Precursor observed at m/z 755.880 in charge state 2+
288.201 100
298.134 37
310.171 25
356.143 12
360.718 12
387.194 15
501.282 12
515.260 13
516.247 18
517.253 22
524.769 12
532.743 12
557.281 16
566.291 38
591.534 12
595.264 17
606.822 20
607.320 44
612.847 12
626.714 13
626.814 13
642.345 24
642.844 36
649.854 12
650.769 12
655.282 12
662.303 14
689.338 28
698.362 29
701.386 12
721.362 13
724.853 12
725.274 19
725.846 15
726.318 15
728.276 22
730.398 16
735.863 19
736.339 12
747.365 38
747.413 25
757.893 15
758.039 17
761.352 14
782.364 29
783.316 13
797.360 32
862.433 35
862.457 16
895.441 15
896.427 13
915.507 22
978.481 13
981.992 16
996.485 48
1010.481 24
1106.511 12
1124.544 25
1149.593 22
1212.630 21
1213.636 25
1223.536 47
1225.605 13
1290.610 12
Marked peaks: none made
Hits: no confident match

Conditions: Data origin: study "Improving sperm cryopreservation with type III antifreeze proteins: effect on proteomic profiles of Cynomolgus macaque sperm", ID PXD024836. Recorded for this sample: organism: Macaca fascicularis; material: sperm. enzyme=trypsin. Source instrument: timsTOF Pro.